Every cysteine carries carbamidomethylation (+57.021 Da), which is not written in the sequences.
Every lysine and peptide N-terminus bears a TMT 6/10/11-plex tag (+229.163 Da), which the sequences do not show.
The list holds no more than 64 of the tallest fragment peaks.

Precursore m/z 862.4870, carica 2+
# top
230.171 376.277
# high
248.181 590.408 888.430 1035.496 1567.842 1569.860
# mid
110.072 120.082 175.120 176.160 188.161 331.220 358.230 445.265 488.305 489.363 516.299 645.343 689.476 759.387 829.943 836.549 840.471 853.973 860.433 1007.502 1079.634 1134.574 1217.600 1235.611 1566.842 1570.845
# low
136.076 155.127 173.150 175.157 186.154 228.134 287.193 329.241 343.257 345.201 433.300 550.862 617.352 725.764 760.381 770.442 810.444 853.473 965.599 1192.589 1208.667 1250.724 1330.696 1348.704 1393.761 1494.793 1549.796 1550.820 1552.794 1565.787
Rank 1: TNAENEFVTIK (very high)
Chemical formula: C71[13C]8H128N16[15N]2O24
Calculated mass: 1722.9558 Da
Precursor error: +2.1 ppm
Bond coverage: 10 of 10
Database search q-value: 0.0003
Protein: Keratin, type II cytoskeletal 1 (KRT1, P04264)
Protein's organism: Homo sapiens
Fragment annotation: 376.277 -> y1; 489.363 -> y2; 590.408 -> y3; 689.476 -> y4; 836.549 -> y5; 965.599 -> y6; 1079.634 -> y7; 1208.667 -> y8; 1393.761 -> y10; 331.220 -> b1; 445.265 -> b2; 516.299 -> b3; 645.343 -> b4; 759.387 -> b5; 888.430 -> b6; 1035.496 -> b7; 1134.574 -> b8; 1235.611 -> b9; 1348.704 -> b10; 1217.600 -> b9-H2O; 1330.696 -> b10-H2O; 488.305 -> a3; 617.352 -> a4; 860.433 -> a6; 1007.502 -> a7; 853.473 -> prec-H2O++; 853.973 -> prec-NH3++; 120.082 -> immonium F; 230.171 -> cleaved tag

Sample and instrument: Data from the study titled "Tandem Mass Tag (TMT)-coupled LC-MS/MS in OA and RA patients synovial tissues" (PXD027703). The analysed material came from Homo sapiens. Sample conditions: run type: fraction series; material: synovial tissue; mixed groups: rheumatoid arthritis pools and osteoarthritis pools; extract: high pH reversed-phase peptide fraction. The proteins were cleaved with trypsin. Spectra were acquired by HCD fragmentation; the instrument was Q Exactive.